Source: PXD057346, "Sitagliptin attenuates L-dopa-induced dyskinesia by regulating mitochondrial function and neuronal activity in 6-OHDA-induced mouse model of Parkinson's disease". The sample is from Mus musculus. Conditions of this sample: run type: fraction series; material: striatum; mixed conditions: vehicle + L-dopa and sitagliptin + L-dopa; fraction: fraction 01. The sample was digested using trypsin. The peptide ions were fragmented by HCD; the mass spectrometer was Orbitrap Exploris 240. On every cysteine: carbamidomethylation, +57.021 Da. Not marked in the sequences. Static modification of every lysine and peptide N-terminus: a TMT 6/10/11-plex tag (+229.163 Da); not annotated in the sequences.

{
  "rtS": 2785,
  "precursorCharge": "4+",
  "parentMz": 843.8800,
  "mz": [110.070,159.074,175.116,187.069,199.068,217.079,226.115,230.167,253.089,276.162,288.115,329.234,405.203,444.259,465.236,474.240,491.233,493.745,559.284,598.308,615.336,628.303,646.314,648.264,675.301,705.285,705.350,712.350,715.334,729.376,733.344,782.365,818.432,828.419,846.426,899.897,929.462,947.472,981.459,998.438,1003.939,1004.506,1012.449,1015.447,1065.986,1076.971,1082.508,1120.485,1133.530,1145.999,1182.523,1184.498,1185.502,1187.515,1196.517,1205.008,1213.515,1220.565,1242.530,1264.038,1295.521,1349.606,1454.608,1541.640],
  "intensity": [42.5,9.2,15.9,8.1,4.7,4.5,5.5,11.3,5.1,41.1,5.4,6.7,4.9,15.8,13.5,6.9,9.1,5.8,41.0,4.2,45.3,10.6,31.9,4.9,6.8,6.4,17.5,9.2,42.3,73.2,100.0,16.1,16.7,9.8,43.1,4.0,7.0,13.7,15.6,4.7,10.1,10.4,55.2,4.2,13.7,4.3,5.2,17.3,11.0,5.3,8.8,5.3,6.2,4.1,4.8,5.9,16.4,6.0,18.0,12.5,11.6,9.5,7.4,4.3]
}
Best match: VDN[+0.9840]SSLTGESEPQTRSPDCTHDNPLETR
P(correct): 99%
Mods: deamidation on N3; Formula: C133[13C]4H219N40[15N]O56S; Error: -13.8 ppm; Cleavages seen: 21 of 27; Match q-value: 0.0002
Fragment annotation: 733.344 = b5; 729.376 = y6; 1012.449 = y17(2+); 615.336 = y5; 846.426 = b6; 110.070 = H immonium; 715.334 = b5-H2O; 276.162 = y2; 559.284 = b3; 646.314 = b4; 1242.530 = y10; 705.350 = a5; 1120.485 = y19(2+); 818.432 = a6; 1213.515 = y21(2+); 175.116 = y1; 444.259 = b2; 981.459 = y8; 1065.986 = b18(2+); 947.472 = b7; 1264.038 = y22(2+); 230.167 = tag ion; 1133.530 = b9; 628.303 = b4-H2O; 1003.939 = y17-NH3(2+); 828.419 = b6-H2O; 1349.606 = b11; 712.350 = y6-NH3; 159.074 = internal-TG; 491.233 = y8(2+); 187.069 = internal-GE; 1454.608 = y12; 929.462 = b7-H2O; 675.301 = y17(3+); 329.234 = b1; 1220.565 = b10; 1205.008 = y21-NH3(2+); 226.115 = internal-PQ; 288.115 = internal-TGE; 1145.999 = b19(2+); 1082.508 = y9; 253.089 = internal-HD; 405.203 = y3; 1196.517 = b20(2+); 199.068 = internal-ES-H2O; 217.079 = internal-ES; 1076.971 = y18(2+); 1541.640 = y13; 598.308 = y5-NH3; 1187.515 = b20-H2O(2+); 899.897 = y15(2+)